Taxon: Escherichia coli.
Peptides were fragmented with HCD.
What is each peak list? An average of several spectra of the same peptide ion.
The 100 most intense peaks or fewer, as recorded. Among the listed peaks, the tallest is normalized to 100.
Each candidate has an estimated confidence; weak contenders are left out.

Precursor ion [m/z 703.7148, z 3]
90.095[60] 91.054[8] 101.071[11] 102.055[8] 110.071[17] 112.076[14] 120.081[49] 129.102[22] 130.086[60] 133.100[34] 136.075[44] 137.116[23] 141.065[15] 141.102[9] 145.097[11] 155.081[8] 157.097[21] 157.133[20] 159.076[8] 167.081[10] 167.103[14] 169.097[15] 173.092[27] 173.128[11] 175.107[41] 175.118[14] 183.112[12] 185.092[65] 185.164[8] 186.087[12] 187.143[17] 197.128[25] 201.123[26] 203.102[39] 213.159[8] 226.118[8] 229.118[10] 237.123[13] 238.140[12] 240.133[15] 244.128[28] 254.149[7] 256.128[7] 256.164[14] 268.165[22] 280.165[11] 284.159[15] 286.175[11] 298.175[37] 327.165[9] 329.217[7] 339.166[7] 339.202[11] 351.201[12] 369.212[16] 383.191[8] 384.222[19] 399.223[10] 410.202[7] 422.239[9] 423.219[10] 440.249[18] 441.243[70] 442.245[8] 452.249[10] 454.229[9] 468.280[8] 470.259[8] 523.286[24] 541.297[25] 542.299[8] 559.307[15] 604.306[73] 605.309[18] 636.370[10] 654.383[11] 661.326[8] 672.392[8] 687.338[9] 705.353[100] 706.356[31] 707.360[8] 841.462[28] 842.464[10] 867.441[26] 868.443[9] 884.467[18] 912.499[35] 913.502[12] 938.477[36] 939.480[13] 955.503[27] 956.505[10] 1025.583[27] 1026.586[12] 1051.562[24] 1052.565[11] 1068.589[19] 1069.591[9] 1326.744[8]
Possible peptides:
* TTLTAAIT[+43.0058]TVLAK[+43.0058]TYGGAAR[+43.0058] (prob. 0.60)
Annotated peaks:
- b2-H2O, 185.092
- immonium Y, 136.075
- a2, 175.107
- b2, 203.102
- b3-H2O, 298.175
- b6-H2O, 541.297
- b6, 559.307
- b7-H2O, 654.383
- y5-NH3++, 229.118
- b4-H2O, 399.223
- b5-H2O, 470.259
- b7, 672.392
- b6-H2O M+1, 542.299